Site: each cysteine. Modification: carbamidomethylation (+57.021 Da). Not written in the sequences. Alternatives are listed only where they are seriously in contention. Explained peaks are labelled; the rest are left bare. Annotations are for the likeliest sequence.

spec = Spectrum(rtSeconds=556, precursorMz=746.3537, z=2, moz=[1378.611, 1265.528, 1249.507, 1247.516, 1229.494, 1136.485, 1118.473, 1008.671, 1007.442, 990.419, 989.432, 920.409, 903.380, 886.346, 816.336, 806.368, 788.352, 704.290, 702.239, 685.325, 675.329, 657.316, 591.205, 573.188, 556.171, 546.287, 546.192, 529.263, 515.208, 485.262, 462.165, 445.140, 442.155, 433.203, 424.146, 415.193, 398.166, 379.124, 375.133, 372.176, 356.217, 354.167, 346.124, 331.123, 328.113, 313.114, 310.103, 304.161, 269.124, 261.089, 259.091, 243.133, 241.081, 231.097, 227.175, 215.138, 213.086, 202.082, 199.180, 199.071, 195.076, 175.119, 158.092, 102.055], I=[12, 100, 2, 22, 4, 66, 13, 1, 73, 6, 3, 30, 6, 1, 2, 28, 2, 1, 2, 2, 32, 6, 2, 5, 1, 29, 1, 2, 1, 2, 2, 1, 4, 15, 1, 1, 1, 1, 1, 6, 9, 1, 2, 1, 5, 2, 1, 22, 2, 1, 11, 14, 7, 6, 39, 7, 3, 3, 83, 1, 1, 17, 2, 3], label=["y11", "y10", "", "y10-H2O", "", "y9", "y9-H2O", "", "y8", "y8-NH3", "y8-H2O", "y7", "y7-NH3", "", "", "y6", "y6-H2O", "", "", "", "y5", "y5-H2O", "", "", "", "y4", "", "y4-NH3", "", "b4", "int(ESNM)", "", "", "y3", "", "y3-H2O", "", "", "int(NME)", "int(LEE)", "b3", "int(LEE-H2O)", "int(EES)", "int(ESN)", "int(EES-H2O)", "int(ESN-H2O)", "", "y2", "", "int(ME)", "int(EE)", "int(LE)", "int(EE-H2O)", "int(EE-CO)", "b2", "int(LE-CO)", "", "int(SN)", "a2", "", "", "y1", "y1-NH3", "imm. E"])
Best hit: LLEESNMELEER [very strong]
Modifications: none
Molecular formula: C61H102N16O25S
Error: +0.4 ppm
Bonds covered: 11 of 11
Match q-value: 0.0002
Measured neutral mass: 1490.693 Da

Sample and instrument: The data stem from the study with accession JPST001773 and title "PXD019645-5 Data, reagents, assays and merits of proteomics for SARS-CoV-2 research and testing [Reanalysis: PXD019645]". The digest was prepared with trypsin. Mass spectrometer used: Orbitrap Fusion Lumos.